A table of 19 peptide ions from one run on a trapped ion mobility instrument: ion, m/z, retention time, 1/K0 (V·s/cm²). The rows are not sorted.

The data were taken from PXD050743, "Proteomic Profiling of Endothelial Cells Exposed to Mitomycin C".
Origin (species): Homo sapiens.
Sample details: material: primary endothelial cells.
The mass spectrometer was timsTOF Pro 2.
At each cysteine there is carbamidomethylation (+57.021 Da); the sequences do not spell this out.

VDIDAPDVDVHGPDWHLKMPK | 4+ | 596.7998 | 40.1 min | 0.847
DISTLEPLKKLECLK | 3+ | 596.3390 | 45.2 min | 0.851
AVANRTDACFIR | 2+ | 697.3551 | 15.4 min | 0.970
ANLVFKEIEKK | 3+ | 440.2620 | 18.9 min | 0.715
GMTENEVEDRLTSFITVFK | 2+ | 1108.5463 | 60.0 min | 1.258
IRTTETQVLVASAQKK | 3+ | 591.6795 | 15.2 min | 0.877
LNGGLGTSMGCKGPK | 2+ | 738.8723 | 13.3 min | 1.038
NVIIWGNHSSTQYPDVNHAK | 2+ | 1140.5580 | 25.2 min | 1.217
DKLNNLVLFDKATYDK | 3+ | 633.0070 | 35.2 min | 0.860
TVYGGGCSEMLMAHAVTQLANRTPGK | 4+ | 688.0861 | 42.4 min | 0.891
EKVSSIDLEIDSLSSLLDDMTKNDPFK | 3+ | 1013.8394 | 63.0 min | 1.096
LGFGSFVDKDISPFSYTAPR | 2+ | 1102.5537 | 53.6 min | 1.202
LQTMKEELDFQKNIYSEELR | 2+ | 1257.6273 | 37.6 min | 1.286
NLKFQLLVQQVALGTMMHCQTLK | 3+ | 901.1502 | 57.9 min | 1.096
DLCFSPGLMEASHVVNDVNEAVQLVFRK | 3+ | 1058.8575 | 63.2 min | 1.156
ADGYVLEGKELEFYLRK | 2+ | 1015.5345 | 41.3 min | 1.230
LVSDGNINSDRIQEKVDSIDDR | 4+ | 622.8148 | 25.0 min | 0.886
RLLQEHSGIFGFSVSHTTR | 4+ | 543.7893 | 30.0 min | 0.865
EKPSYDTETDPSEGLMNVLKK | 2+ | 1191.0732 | 35.8 min | 1.230